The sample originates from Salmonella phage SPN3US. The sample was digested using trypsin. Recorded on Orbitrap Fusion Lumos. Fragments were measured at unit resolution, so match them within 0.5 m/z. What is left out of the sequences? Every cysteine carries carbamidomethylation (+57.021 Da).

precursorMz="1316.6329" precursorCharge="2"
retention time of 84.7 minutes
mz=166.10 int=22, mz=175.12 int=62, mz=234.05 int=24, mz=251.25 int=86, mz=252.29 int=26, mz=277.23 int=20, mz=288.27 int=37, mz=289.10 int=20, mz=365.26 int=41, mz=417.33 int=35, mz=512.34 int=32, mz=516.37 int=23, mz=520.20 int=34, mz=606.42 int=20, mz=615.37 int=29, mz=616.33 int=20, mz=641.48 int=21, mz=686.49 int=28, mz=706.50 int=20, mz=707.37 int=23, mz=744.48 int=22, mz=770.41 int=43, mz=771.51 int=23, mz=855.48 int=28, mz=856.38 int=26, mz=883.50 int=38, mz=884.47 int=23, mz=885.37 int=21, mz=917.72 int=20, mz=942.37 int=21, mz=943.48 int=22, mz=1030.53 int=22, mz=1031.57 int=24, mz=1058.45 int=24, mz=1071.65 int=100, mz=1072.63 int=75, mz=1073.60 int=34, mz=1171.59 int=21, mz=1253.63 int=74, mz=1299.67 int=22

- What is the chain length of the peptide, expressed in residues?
  It contains 22 residues.

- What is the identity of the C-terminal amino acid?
  Arginine, written R.

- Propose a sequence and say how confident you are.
  1. LHNM(ox)EELFGEVM(ox)VPTEEVVEIR, 99%

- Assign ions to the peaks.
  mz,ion
175.12,y1
251.25,b2
288.27,y2
365.26,b3
417.33,y3
512.34,b4
516.37,y4
615.37,y5
641.48,b5
744.48,y6
770.41,b6
771.51,b6 isotope
855.48,a7 or y7-H2O
883.50,b7
884.47,b7 isotope
1030.53,b8
1071.65,y9
1072.63,y9 isotope
1299.67,y11-H2O

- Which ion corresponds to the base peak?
  Peak m/z 1071.65 -> y9: the last 9 residues (PTEEVVEIR), charge 1+.

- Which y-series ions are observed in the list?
  y1, y2, y3, y4, y5, y6 and y9.

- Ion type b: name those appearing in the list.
  b2, b3, b4, b5, b6, b7 and b8.